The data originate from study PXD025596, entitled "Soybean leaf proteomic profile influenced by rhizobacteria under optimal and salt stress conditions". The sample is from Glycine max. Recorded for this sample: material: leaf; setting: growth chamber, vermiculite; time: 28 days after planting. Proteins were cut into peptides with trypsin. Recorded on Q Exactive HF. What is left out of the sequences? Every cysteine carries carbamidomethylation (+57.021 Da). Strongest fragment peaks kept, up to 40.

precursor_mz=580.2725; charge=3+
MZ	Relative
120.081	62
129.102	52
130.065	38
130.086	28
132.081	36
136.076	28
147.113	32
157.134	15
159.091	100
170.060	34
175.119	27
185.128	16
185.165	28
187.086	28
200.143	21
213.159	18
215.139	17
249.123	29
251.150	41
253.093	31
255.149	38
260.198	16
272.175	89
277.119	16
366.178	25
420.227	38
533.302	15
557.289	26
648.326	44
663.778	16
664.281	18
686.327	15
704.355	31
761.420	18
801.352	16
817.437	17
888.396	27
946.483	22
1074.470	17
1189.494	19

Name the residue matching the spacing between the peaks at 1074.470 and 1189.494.
Taking the difference yields 115.024, in agreement with aspartate (D), residue mass 115.027.

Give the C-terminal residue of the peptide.
K = lysine.

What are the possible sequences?
WILHDWSDEHCIK
Confidence: 99%

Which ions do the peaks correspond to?
m/z 147.113: y1
m/z 260.198: y2
m/z 420.227: y3
m/z 557.289: y4
m/z 686.327: y5
m/z 801.352: y6
m/z 888.396: y7
m/z 1074.470: y8
m/z 1189.494: y9
m/z 663.778: y10^2
m/z 129.102: y1-H2O
m/z 130.086: y1-NH3
m/z 272.175: a2
m/z 366.178: internal LHD
m/z 159.091: immonium W
m/z 664.281: y10^2 iso1

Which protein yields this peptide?
Inositol methyltransferase (LOC100812768, G9I8U0), residues 271 to 283.

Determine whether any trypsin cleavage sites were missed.
Zero missed sites.

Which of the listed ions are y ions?
y1, y2, y3, y4, y5, y6, y7, y8, y9 and y10.

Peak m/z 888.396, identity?
m/z 888.396 is y7: the last 7 residues (SDEHCIK), charge 1+.